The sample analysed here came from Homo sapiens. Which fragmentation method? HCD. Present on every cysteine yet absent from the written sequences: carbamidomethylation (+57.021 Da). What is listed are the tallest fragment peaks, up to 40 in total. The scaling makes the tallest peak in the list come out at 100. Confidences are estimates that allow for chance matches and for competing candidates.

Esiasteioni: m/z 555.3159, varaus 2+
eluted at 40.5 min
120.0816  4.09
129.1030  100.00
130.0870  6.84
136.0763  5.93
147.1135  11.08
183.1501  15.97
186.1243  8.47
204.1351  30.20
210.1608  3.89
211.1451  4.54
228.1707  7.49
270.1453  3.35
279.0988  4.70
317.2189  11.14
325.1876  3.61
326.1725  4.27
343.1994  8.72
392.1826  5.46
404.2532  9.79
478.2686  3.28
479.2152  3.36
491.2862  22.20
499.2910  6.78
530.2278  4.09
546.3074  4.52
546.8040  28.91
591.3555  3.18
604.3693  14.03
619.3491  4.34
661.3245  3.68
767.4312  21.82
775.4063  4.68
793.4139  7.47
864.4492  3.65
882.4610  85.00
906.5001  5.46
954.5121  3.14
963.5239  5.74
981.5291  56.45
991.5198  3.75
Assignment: KVDYLSSLGK
Match probability: 99%
Modifications: none; Calculated mass: 1108.6128 Da; Explained intensity: 91%; Cleavages seen: 9 of 9; Measured neutral mass: 1108.617 Da; Residues the ladder does not order: none
Peak labels:
ion	m/z
y1-H2O	129.1030
y1-NH3	130.0870
imm. Y	136.0763
y1	147.1135
y2-H2O	186.1243
y2	204.1351
b2-H2O	210.1608
b2-NH3	211.1451
b2	228.1707
internal DY	279.0988
y3	317.2189
b3-H2O	325.1876
b3-NH3	326.1725
b3	343.1994
internal DYL	392.1826
y4	404.2532
internal DYLS	479.2152
y5	491.2862
p-H2O^2+	546.3074
p-NH3^2+	546.8040
a5	591.3555
y6	604.3693
b5	619.3491
y7	767.4312
b7-H2O	775.4063
b7	793.4139
y8-H2O	864.4492
y8	882.4610
b8	906.5001
b9	963.5239
y9	981.5291